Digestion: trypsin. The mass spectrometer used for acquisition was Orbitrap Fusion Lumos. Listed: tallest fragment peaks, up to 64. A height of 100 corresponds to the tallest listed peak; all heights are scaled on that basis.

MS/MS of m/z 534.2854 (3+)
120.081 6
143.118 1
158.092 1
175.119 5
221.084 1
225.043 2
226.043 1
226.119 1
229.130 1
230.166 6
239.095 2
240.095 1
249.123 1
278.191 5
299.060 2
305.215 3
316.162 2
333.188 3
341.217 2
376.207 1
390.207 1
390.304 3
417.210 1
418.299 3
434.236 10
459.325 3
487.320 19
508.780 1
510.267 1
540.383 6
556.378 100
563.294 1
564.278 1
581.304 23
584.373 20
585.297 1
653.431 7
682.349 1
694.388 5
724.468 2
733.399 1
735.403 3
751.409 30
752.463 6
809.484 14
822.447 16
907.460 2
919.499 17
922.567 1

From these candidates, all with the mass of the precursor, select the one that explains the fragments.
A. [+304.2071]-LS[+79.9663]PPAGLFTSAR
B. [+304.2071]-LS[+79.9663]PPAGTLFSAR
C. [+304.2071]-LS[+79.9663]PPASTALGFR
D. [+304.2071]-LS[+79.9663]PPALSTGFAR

A

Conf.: 99%
Explained peaks: [(175.12, "y1 +R"), (333.19, "y3 +SA"), (434.24, "y4 +T"), (581.30, "y5 +F"), (694.39, "y6 +L"), (751.41, "y7 +G"), (376.21, "y7++"), (822.45, "y8 +A"), (919.50, "y9 +P"), (508.78, "y10++ +P"), (418.30, "b1 +[+304.2071]-L"), (585.30, "b2 +S[+79.9663]"), (682.35, "b3 +P"), (907.46, "b6 +PAG"), (158.09, "y1-NH3"), (229.13, "y2-NH3"), (316.16, "y3-NH3"), (417.21, "y4-NH3"), (563.29, "y5-H2O"), (564.28, "y5-NH3"), (733.40, "y7-H2O"), (487.32, "b2-H3PO4"), (584.37, "b3-H3PO4"), (752.46, "b5-H3PO4"), (809.48, "b6-H3PO4"), (922.57, "b7-H3PO4"), (390.30, "a1"), (226.12, "PAG internal"), (249.12, "FT internal"), (120.08, "immonium F"), (305.22, "cleaved tag")]